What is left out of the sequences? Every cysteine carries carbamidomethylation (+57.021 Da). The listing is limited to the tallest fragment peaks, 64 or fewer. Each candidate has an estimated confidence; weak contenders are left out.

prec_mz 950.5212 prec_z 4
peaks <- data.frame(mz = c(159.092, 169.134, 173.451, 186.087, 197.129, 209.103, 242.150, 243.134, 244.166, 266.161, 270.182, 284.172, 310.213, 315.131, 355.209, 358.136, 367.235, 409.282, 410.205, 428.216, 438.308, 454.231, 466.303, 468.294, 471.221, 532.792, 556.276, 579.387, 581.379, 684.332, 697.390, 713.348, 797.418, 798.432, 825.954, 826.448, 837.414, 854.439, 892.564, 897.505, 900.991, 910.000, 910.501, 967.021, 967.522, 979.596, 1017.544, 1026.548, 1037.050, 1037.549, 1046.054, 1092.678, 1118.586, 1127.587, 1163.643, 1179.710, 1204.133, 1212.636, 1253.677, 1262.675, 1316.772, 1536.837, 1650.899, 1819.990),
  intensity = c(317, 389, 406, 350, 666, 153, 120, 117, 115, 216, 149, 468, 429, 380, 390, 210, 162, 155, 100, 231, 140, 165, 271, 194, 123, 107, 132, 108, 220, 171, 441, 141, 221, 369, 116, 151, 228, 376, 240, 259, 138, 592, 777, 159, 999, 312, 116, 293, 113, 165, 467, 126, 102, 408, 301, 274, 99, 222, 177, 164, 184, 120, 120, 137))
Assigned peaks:
| m/z | ion |
|---|---|
| 169.134 | internal PV-CO |
| 186.087 | b2 |
| 197.129 | internal PV |
| 209.103 | internal AH |
| 242.150 | internal LQ |
| 243.134 | internal EL |
| 266.161 | y2-H2O |
| 270.182 | internal IVG |
| 284.172 | y2 |
| 310.213 | internal IPV |
| 315.131 | b3 |
| 355.209 | y3 |
| 367.235 | internal GIPV |
| 409.282 | internal PVIV |
| 410.205 | b4-H2O |
| 428.216 | b4 |
| 466.303 | internal PVIVG |
| 468.294 | y4 |
| 556.276 | b5 |
| 579.387 | internal PVIVGI |
| 581.379 | y5 |
| 684.332 | b6 |
| 797.418 | b7 |
| 825.954 | y16^2 |
| 826.448 | a8 |
| 837.414 | b8-NH3 |
| 854.439 | b8 |
| 892.564 | y8 |
| 900.991 | y18-H2O^2 |
| 910.000 | y18^2 |
| 910.501 | y18^2 13C |
| 967.021 | y19^2 |
| 967.522 | b9 |
| 979.596 | y9 |
| 1017.544 | y20^2 |
| 1037.050 | y21-H2O^2 |
| 1037.549 | y21-NH3^2 |
| 1046.054 | y21^2 |
| 1092.678 | y10 |
| 1118.586 | y22-H2O^2 |
| 1127.587 | y22^2 |
| 1163.643 | b11 |
| 1179.710 | y11 |
| 1204.133 | y24-NH3^2 |
| 1212.636 | y24^2 |
| 1316.772 | y12 |
| 1650.899 | y16 |
Matches:
#1 NAELQQLGIPVIVGIYGTNPAGGGYHSISPTILIAHK, confident, 99%
PTMs: none; Molecular formula: C173H276N46O50; Explained intensity: 77%; Cleavages seen: 25 of 36; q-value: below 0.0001; Protein: Glutaconyl-CoA decarboxylase subunit alpha (gcdA, D5RC23); Position in protein: 172-208; Neutral mass: 3798.056 Da
Probable second peptide in the scan: GANDIIEIEVDPAWANLEVTPLNEPK [z=3] - y2 244.166, b4 358.136, b5 471.221, y6 697.390, b7 713.348, y7 798.432, y8 897.505, y9 1026.548, y11 1253.677

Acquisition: The sample analysed here came from Fusobacterium nucleatum subsp. nucleatum ATCC 23726. Experimental condition: strain: ATCC 23726; material: cells; genome: NZ_CP028109.1. Proteins were cut into peptides with trypsin. Instrument and fragmentation method: Orbitrap Fusion, HCD.